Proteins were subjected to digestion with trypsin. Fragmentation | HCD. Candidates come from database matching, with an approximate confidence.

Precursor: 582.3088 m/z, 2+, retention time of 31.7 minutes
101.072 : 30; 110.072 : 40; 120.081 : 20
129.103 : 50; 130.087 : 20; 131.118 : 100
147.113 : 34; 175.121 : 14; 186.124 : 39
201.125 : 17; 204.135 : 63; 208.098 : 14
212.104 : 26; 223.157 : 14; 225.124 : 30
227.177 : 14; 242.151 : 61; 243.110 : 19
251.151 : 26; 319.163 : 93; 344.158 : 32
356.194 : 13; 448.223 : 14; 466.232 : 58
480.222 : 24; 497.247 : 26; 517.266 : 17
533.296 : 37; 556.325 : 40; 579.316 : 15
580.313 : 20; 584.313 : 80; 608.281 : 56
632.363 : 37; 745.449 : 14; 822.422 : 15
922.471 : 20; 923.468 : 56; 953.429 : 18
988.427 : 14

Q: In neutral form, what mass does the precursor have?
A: The m/z less the proton mass (1.00728), all multiplied by 2, is 1162.603 Da.

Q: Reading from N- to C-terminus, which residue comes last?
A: Arginine, symbol R.

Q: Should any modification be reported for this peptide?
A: No, none.

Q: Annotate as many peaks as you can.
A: y1 175.12 | y4 580.31 | y7 922.47 | b2 242.15 | b3 356.19 | b5 584.31 | b2-NH3 225.12 | a1 101.07

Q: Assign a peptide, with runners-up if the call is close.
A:
1) QINDLEIYR (confidence 0.90)

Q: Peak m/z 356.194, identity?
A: The ion b3 gives the peak at m/z 356.194; it corresponds to the first 3 residues (QIN), charge 1+.